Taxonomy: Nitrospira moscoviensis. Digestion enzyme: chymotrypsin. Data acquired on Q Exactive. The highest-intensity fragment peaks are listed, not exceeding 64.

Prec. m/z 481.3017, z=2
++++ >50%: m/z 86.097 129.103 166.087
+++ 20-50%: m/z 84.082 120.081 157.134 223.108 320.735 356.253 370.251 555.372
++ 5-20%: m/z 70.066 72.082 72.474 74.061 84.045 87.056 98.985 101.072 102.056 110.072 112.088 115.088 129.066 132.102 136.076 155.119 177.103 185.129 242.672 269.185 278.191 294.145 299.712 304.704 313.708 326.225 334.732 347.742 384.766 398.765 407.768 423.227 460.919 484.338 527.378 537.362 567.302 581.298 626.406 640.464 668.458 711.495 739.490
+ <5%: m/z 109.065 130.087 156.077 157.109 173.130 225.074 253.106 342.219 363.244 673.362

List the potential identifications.
RAKKAIAGF
Assignment confidence: confident

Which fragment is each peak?
166.087 [y_1], 223.108 [y_2], 294.145 [y_3], 484.338 [b_4], 242.672 [b_4++], 555.372 [b_5], 278.191 [b_5++], 668.458 [b_6], 334.732 [b_6++], 739.490 [b_7], 370.251 [b_7++], 398.765 [b_8++], 537.362 [b_5-H2O], 269.185 [b_5-H2O++], 527.378 [a_5], 640.464 [a_6], 101.072 [int. AG-CO], 129.066 [int. AG], 157.134 [int. AI-CO], 185.129 [int. AI], 84.082 [imm(K-NH3)], 86.097 [imm(L/I)], 112.088 [imm(R-NH3)], 120.081 [imm(F)]

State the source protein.
Large ribosomal subunit protein uL5 (rplE, A0A0K2G9J7), residues 105 to 113.

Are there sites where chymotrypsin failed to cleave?
Zero missed sites.